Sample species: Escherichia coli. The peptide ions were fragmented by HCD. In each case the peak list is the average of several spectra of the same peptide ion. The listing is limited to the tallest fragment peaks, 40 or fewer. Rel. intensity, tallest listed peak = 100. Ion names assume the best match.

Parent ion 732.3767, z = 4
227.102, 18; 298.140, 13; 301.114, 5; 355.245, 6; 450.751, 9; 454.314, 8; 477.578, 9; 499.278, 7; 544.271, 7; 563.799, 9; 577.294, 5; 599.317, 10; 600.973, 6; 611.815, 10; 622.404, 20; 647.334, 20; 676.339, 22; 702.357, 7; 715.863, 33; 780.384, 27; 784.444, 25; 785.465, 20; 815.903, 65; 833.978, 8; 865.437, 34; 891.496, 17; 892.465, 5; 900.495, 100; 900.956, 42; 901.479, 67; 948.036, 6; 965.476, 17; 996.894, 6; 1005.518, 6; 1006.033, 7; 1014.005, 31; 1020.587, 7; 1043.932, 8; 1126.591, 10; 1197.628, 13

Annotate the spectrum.
- int. PE, 227.102
- int. PEA, 298.140
- b_3, 355.245
- b_8++, 450.751
- b_4, 454.314
- y_12+++, 477.578
- b_9++, 499.278
- y_14+++, 544.271
- b_10++, 563.799
- y_15+++, 577.294
- b_11++, 599.317
- y_16+++, 600.973
- y_10++, 611.815
- b_6, 622.404
- y_11++, 647.334
- y_18+++, 676.339
- y_12++, 715.863
- y_13++, 780.384
- b_7, 785.465
- y_14++, 815.903
- y_15++, 865.437
- b_8, 900.495
- y_16++, 900.956
- y_17++, 965.476
- y_18++, 1014.005
- b_10, 1126.591
- b_11, 1197.628

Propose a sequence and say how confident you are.
1. VVRVPAYDPEAVAEHAIGMMMTLNRR, 0.99

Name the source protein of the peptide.
D-lactate dehydrogenase (ldhA, P52643), residues 94 to 119.

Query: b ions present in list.
b3, b4, b6, b7, b8, b9, b10 and b11.

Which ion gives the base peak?
m/z 900.495 corresponds to b_8, i.e. the first 8 residues (VVRVPAYD), charge 1+.